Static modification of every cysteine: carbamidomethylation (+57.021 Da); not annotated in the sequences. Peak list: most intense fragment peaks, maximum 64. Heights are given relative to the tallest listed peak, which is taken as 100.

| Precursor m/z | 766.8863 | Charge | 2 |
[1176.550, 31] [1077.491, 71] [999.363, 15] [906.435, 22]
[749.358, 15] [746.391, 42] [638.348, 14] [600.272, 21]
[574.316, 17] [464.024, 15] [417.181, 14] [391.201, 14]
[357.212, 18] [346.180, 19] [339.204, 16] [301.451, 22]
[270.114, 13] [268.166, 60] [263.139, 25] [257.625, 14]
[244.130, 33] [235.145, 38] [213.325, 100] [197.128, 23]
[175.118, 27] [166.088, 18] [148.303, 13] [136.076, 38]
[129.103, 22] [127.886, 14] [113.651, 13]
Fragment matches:
* 175.118 = y1 +R
* 346.180 = y3 +GN
* 746.391 = y7
* 906.435 = y8 +C
* 1077.491 = y10 +GN
* 1176.550 = y11 +V
* 357.212 = b4
* 268.166 = b3-H2O
* 339.204 = b4-H2O
Top candidate: VSVAVGNCPGFVGNR, probability 90%
Precursor mass error: +1.0 ppm
Explained intensity: 37%
Residues the ladder does not order: V1-A4, G6-N7, P9-V12, G13-N14

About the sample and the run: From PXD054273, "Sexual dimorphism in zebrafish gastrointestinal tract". The sample comes from Danio rerio. Conditions of this sample: material: gastrointestinal tract. The proteins were cleaved with trypsin. Instrument used: Q Exactive HF. Fragmentation used: HCD.